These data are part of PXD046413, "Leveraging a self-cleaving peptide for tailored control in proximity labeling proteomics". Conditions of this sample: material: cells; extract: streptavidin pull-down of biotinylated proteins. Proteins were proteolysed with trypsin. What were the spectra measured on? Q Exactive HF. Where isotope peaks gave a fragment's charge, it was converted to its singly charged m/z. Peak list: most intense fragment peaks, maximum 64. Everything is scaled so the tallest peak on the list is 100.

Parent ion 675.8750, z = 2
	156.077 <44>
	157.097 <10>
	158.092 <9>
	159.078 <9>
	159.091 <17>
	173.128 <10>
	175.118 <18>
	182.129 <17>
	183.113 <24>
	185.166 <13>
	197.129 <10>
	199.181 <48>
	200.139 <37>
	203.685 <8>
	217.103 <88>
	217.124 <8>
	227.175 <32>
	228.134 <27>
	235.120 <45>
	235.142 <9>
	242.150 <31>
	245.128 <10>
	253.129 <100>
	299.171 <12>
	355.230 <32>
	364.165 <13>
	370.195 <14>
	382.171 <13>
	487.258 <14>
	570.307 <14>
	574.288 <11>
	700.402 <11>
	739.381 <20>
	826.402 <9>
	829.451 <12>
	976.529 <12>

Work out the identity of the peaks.
y1 +H 156.077, y2 +P 253.129, y3 +E 382.171, y6 +PFL 739.381, y6^2+ 370.195, y7 +S 826.402, b2 +LL 227.175, b3 +Q 355.230, y2-18 235.120, y3-18 364.165, a2 199.181, internal AS 159.078, internal QV-28 200.139, internal QV 228.134, internal LQ 242.150, internal PF 245.128, internal QVA 299.171, internal PFLE 487.258

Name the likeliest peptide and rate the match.
LLQVASPFLEPH
Estimated confidence: very high, 99%

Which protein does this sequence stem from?
Nuclear pore complex protein Nup155 (NUP155, O75694), residues 1052 to 1063.